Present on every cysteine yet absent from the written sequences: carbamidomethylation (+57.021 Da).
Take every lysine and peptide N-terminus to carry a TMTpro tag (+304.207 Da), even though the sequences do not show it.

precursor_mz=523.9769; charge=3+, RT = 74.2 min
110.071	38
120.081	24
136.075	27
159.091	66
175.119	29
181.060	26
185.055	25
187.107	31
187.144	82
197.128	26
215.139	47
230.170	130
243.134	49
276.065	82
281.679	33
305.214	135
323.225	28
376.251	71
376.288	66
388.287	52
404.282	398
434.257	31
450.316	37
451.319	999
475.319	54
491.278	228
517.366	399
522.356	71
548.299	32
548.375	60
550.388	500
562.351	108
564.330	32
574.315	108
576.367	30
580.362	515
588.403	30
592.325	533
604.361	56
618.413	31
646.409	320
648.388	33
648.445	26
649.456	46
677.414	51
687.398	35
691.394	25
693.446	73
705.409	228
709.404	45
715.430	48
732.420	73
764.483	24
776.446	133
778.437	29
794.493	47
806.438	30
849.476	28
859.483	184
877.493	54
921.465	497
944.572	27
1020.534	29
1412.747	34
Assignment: VIECDVVK
Confidence in the match: secure
PTMs: only the fixed ones | Intensity explained: 49% | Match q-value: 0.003 | Measured neutral mass: 1568.909 Da | Order not fixed by the main ion series: none
Assigned peaks: 451.319 y1 +K, 550.388 y2 +V, 649.456 y3 +V, 764.483 y4 +D, 404.282 b1 +V, 517.366 b2 +I, 646.409 b3 +E, 806.438 b4 +C, 921.465 b5 +D, 1020.534 b6 +V, 376.288 a1, 618.413 a3, 215.139 internal IE-CO, 243.134 internal IE, 276.065 internal CD, 305.214 whole tag

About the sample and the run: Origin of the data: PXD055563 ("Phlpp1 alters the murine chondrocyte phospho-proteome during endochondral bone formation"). The sample originates from Mus musculus. Proteolysis was carried out with trypsin. These spectra were measured on Orbitrap Fusion Lumos.